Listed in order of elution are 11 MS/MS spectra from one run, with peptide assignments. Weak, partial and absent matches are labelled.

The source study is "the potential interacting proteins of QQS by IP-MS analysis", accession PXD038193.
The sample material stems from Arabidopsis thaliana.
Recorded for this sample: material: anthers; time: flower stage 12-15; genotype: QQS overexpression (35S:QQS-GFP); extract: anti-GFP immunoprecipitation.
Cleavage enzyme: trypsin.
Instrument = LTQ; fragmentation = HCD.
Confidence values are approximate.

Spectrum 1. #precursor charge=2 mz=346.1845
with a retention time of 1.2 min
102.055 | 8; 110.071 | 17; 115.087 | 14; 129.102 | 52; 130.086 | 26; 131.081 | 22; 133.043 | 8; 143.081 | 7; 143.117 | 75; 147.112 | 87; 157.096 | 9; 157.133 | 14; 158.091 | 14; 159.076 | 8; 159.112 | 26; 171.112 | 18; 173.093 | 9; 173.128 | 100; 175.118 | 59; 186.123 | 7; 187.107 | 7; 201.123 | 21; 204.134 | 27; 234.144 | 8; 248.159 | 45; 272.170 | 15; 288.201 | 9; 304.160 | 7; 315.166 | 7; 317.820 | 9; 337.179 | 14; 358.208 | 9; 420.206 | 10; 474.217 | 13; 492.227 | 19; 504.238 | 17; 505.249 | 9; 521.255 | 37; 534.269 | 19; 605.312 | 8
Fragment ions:
m/z 147.11: y_1
m/z 143.12: a_2
m/z 129.10: y_1-18
m/z 521.26: y_5
m/z 204.13: y_2
m/z 130.09: y_1-17
m/z 171.11: b_2
m/z 337.18: prec-18^2
m/z 420.21: y_4
m/z 102.06: immonium E
m/z 187.11: y_2-17
m/z 186.12: y_2-18
m/z 315.17: y_3-18
Proposed sequence: GLTSEGK
Probability correct: 70%

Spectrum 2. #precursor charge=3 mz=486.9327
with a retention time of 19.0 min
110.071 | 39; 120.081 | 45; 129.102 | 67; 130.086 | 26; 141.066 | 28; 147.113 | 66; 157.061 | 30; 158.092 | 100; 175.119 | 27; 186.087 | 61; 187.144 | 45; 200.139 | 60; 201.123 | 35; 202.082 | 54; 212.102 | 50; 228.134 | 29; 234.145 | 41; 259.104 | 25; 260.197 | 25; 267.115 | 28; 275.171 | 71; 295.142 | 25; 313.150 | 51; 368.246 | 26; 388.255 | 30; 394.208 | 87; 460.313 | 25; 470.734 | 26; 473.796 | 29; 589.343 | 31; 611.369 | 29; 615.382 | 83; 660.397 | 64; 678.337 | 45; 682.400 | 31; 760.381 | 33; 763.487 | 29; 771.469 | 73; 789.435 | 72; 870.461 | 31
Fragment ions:
m/z 158.09: y_1-17
m/z 110.07: immonium H
m/z 682.40: y_6
m/z 611.37: y_5
m/z 175.12: y_1
Proposed sequence: APGGPPSNVAISHVR
Probability correct: 60%

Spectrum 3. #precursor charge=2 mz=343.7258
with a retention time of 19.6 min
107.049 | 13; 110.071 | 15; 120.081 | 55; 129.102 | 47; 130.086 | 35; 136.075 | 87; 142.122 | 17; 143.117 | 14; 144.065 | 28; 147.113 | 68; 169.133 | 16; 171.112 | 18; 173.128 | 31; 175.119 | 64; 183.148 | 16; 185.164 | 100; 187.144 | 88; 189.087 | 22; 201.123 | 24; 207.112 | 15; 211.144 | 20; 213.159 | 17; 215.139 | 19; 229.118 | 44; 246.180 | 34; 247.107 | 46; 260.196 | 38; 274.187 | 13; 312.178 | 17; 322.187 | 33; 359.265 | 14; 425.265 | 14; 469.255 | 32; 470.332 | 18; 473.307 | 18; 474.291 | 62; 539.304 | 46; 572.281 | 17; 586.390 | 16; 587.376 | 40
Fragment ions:
m/z 587.38: y_6
m/z 171.11: b_2
m/z 143.12: a_2
Proposed sequence: VAGTIII
Probability correct: 20%
Next best: VAGTIIL, probability 20%

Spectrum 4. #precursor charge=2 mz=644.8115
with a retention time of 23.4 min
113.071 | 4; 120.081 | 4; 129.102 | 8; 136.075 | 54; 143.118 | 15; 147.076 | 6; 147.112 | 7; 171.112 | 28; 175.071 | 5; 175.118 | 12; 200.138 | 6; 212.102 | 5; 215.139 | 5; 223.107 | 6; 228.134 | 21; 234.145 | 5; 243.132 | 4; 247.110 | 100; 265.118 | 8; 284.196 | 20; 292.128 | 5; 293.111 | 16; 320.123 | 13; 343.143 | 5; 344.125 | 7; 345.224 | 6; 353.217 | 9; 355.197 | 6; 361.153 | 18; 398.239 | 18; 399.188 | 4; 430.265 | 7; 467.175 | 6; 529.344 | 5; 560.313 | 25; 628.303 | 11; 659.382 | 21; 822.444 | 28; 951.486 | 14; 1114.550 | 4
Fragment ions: nothing assigned
Proposed sequence: no reliable match

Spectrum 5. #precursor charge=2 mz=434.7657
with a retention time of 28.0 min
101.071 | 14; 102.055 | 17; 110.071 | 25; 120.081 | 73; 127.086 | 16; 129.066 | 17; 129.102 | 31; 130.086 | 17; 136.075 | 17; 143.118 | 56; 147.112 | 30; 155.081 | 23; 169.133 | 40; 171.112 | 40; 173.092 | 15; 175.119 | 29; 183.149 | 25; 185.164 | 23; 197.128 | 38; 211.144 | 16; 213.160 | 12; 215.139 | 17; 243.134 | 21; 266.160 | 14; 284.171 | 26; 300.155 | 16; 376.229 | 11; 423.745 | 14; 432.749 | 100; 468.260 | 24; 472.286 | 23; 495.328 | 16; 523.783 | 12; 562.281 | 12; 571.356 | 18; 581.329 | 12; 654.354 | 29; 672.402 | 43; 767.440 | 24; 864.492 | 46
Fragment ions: nothing assigned
Proposed sequence: no peptide assigned

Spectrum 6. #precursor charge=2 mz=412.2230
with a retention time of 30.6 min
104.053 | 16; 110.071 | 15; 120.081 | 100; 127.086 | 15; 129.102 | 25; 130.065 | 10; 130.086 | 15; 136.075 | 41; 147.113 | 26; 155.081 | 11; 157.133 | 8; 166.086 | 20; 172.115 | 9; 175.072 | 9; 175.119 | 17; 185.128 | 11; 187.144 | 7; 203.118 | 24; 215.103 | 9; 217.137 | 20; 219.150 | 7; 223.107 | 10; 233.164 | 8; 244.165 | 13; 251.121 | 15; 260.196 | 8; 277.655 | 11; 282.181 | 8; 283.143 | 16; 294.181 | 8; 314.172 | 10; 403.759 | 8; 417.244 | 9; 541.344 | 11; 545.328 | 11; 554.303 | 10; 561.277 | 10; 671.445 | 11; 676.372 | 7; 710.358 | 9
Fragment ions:
m/z 120.08: immonium F
m/z 147.11: y_1
m/z 129.10: y_1-18
m/z 104.05: immonium M
m/z 251.12: a_2
m/z 130.09: y_1-17
m/z 545.33: y_5
m/z 676.37: y_6
Proposed sequence: FMVDLAK
Probability correct: 65%

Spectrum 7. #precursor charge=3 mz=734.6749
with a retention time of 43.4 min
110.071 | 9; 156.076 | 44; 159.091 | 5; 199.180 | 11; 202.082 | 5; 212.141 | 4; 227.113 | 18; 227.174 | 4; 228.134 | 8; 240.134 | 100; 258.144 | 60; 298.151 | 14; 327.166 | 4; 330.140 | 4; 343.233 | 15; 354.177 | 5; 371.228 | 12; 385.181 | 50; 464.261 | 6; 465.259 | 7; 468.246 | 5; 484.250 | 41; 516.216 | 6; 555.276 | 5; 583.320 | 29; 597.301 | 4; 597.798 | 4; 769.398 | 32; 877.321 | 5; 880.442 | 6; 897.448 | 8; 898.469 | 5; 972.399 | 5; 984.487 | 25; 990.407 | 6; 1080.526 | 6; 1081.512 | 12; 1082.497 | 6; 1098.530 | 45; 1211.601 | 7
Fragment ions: nothing assigned
Proposed sequence: not identified

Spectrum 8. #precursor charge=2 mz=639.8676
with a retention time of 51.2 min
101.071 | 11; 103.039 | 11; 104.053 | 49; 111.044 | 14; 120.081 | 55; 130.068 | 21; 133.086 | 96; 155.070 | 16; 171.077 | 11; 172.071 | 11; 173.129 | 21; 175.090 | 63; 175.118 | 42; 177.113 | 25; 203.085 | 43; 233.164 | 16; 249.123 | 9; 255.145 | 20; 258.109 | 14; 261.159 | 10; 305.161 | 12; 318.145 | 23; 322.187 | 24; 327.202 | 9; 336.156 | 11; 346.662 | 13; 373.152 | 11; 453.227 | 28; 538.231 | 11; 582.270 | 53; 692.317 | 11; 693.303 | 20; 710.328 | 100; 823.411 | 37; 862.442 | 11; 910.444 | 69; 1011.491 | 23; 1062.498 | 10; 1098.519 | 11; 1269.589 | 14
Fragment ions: nothing assigned
Proposed sequence: not identified
A peptide near this m/z would explain some peaks: MASTFIGNSTSIQEMFR, charge 3, m/z 640.64; its peaks: y_1 175.12, b_2 203.09, y_2 322.19, y_3 453.23, b_5 538.23, y_4 582.27, y_5 710.33, y_6 823.41, y_7 910.44, y_8 1011.49, y_9 1098.52, y_11 1269.59

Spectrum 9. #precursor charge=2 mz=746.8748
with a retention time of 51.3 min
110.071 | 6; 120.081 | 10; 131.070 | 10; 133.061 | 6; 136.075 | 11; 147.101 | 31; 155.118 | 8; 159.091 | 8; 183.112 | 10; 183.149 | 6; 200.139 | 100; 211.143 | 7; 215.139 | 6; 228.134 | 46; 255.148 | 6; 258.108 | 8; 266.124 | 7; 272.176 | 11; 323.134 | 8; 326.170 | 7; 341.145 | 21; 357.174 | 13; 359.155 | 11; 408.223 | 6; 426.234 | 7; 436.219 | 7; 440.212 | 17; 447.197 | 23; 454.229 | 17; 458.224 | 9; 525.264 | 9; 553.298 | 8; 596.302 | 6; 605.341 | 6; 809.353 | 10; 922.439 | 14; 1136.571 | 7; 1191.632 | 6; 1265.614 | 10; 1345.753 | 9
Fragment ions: nothing assigned
Proposed sequence: no reliable match

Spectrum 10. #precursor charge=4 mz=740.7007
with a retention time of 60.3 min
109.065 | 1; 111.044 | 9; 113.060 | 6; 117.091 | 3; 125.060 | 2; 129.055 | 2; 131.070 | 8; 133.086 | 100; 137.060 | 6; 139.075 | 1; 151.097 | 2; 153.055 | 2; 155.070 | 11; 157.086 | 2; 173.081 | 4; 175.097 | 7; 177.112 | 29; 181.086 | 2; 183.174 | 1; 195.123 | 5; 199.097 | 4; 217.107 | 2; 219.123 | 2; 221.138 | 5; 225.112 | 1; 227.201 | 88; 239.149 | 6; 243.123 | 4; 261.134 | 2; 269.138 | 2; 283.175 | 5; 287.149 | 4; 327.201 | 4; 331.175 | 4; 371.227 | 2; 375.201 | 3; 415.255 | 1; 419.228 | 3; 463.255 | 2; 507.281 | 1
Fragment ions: nothing assigned
Proposed sequence: not identified

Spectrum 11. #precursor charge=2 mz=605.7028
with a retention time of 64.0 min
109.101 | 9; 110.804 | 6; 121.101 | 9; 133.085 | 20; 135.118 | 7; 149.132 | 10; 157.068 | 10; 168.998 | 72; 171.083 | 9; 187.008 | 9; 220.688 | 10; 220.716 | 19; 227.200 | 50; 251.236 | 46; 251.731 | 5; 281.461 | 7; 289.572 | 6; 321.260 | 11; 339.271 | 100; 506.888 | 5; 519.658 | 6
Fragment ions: nothing assigned
Proposed sequence: unassigned